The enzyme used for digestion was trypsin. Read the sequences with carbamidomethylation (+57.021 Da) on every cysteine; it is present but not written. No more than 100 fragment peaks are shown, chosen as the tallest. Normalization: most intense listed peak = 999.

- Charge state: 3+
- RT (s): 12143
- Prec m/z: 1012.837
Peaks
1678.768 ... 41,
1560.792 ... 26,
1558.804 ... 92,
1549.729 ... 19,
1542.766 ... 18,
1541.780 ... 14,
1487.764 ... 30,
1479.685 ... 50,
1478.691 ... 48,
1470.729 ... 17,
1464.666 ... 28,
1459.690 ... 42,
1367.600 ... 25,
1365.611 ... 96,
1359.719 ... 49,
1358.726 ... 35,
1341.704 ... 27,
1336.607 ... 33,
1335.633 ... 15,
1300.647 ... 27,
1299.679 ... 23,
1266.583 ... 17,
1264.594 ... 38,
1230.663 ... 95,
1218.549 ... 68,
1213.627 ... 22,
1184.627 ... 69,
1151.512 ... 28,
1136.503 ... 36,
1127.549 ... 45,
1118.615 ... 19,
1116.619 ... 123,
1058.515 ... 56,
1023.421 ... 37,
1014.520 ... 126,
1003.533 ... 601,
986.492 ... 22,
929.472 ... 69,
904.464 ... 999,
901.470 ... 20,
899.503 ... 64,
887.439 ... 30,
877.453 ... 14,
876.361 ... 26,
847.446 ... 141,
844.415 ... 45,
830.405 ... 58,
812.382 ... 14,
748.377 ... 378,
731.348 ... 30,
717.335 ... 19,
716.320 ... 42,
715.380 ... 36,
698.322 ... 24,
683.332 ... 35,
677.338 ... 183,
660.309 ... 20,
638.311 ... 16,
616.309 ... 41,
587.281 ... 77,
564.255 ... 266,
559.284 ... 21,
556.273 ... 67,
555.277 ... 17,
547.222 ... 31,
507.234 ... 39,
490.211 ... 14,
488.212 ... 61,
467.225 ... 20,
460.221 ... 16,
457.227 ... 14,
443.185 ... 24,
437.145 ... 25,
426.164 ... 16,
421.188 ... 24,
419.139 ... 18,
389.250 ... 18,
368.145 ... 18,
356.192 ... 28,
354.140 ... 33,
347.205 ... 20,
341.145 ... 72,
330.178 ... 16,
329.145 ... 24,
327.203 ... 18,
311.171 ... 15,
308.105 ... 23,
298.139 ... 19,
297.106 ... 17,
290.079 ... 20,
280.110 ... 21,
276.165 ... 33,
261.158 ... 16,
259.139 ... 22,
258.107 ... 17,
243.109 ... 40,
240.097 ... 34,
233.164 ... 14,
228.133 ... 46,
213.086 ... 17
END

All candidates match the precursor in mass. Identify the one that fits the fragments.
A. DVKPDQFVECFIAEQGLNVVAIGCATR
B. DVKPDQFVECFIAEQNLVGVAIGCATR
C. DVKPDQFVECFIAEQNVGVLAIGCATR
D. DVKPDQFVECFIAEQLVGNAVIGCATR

B
How many b and y ions does each candidate match? 21 for A, 24 for B, 21 for C and 21 for D.

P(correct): 99%
Peaks accounted for: 213.086 is internal PD, 228.133 is internal NL, 233.164 is internal FI-28, 240.097 is internal EQ-18, 243.109 is internal QN, 258.107 is internal EQ, 259.139 is y2-17, 261.158 is internal FI, 276.165 is y2, 280.110 is internal CF-28, 290.079 is internal EC, 308.105 is internal CF, 327.203 is internal NLV, 329.145 is internal AEQ, 330.178 is y3-17, 341.145 is internal PDQ, 347.205 is y3, 356.192 is internal QNL, 419.139 is internal ECF-18, 421.188 is internal CFI, 437.145 is internal ECF, 443.185 is internal AEQN, 488.212 is internal PDQF, 490.211 is y4-17, 507.234 is y4, 547.222 is y5-17, 555.277 is b5, 564.255 is y5, 587.281 is internal PDQFV, 660.309 is y6-17, 677.338 is y6, 683.332 is b6, 716.320 is internal PDQFVE, 731.348 is y7-17, 748.377 is y7, 830.405 is b7, 847.446 is y8, 887.439 is y9-17, 901.470 is y17-17^2, 904.464 is y9, 929.472 is b8, 1003.533 is y10, 1058.515 is b9, 1116.619 is y11, 1213.627 is y12-17, 1218.549 is b10, 1230.663 is y12, 1341.704 is y13-17, 1358.726 is y13, 1359.719 is y13 M+1, 1365.611 is b11, 1470.729 is y14-17, 1478.691 is b12, 1479.685 is b12 M+1, 1487.764 is y14, 1541.780 is y15-17, 1549.729 is b13, 1558.804 is y15, 1678.768 is b14